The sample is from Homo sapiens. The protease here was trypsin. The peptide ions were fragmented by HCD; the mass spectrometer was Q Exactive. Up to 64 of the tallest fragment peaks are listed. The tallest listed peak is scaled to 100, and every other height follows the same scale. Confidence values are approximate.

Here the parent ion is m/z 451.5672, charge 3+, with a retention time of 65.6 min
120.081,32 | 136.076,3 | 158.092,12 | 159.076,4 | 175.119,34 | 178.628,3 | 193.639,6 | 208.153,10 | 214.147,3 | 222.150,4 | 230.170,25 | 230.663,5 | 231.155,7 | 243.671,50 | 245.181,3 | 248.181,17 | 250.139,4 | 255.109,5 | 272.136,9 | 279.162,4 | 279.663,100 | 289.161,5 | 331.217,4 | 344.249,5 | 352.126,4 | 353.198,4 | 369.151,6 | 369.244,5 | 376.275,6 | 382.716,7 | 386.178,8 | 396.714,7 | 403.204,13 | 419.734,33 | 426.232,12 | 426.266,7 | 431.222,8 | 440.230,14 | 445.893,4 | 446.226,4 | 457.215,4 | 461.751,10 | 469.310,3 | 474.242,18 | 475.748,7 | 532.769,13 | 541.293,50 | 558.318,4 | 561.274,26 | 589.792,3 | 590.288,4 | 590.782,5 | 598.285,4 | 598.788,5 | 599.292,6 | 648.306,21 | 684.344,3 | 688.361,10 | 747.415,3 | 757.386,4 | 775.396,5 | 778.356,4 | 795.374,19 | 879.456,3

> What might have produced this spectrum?
  [+229.1629]-RGDFSSANNR (99%)

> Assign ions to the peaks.
y1: 175.119
y2: 289.161
y3: 403.204
y4: 474.242
y5: 561.274
y6: 648.306
y7: 795.374
b1++: 193.639
b2++: 222.150
b3: 558.318
b3++: 279.663
b4++: 353.198
b5++: 396.714
b6: 879.456
b6++: 440.230
b7++: 475.748
b8++: 532.769
b9++: 589.792
y1-NH3: 158.092
y2-NH3: 272.136
y3-NH3: 386.178
y4-NH3: 457.215
b2-NH3: 426.266
b3-NH3: 541.293
b4-NH3: 688.361
b5-NH3: 775.396
b6-H2O++: 431.222
parent-NH3+++: 445.893
int. SA: 159.076
immonium F: 120.081
intact tag: 230.170
parent-NH3+++ 13C: 446.226
b9++ 13C: 590.288

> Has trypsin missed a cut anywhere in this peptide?
1, on the C-terminal side of R1.

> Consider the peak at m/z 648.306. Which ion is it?
m/z 648.306 = y6; the last 6 residues (SSANNR), charge 1+.

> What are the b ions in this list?
b1, b2, b3, b4, b5, b6, b7, b8 and b9.